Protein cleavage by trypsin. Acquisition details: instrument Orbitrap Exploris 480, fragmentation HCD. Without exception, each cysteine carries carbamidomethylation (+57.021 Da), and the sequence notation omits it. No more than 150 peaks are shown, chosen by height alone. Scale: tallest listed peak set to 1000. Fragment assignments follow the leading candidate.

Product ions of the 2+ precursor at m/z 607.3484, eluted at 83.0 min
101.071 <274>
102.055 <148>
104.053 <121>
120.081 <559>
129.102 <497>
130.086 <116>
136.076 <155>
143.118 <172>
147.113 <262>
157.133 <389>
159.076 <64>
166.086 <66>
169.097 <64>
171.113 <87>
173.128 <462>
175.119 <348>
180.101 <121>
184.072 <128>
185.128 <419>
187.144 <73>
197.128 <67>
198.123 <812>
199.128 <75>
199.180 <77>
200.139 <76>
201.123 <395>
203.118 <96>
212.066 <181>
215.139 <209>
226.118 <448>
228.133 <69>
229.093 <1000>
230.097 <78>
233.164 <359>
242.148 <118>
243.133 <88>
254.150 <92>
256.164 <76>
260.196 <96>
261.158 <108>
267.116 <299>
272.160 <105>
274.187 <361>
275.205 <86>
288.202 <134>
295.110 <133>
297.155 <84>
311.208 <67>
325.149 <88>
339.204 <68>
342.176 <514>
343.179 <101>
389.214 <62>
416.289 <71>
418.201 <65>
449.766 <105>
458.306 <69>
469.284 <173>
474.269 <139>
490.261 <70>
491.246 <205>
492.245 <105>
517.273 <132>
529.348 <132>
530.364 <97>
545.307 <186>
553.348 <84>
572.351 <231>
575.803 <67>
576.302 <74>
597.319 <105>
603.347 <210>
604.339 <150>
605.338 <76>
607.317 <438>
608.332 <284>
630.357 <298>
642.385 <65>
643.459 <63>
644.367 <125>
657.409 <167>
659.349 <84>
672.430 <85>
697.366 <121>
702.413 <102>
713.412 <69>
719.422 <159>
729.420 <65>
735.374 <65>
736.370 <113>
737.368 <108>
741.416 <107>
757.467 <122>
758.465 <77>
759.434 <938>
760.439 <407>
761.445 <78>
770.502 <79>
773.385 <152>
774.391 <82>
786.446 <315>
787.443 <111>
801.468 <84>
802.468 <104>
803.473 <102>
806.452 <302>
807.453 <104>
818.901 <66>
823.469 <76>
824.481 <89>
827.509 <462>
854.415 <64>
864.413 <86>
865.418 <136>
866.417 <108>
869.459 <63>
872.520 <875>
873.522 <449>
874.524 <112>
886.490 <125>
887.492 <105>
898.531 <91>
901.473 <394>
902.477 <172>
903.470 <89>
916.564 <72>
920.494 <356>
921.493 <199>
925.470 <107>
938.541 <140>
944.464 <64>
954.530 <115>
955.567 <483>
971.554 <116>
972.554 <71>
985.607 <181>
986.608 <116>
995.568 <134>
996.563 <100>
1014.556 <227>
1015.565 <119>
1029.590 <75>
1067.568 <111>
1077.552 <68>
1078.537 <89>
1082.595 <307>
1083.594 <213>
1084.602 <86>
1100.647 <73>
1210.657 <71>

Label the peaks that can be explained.
y1 175.119, y2 274.187, y3 389.214, y4 490.261, y5 603.347, y6 702.413, y7 759.434, y8 872.520, y9 985.607, b2 229.093, b3 342.176, b2-NH3 212.066, b3-NH3 325.149, b2 iso1 230.097, b3 iso1 343.179, y7 iso1 760.439, y7 iso2 761.445, y8 iso1 873.522, y8 iso2 874.524, y9 iso1 986.608

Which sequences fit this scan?
NNILGVITDVR
P(correct): 99%
Next best: nothing close
Apparently also in the isolation window: M(ox)FNSFGNILR/2 at m/z 607.80, with y2 288.202, b2 295.110, y5 572.351, y6 719.422, y7 806.452, y8 920.494, y9 1067.568